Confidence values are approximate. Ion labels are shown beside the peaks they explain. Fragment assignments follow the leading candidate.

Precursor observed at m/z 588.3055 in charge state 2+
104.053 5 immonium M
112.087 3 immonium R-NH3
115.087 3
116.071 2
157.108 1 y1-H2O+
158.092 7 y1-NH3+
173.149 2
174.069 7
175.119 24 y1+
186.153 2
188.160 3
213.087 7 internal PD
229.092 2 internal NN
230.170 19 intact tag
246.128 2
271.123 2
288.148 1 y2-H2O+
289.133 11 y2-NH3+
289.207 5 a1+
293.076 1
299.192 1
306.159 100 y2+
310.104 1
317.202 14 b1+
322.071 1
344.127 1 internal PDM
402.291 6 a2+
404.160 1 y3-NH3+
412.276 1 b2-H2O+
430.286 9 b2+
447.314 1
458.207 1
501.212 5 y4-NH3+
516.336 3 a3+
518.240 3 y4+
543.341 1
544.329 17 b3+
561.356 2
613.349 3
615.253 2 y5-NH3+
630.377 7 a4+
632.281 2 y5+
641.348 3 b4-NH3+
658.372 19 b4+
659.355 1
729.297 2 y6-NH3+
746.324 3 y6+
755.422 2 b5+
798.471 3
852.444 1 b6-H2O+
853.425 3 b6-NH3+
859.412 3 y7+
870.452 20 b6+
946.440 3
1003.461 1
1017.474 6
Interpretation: [TMT6plex]-SINNPDMR (confidence 99%)
Mods: a TMT 6/10/11-plex tag on the N-terminus
Molecular formula: C45[13C]4H83N14[15N]O16S
Monoisotopic mass: 1174.5967 Da
Explained intensity: 86%
Bond coverage: 7 of 7
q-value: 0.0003
Protein: ATP-citrate synthase (ACLY, P53396)
Residues whose order the peaks leave open: none

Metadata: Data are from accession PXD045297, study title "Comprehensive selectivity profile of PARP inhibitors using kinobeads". The biological source of the sample is Homo sapiens. Digested with trypsin.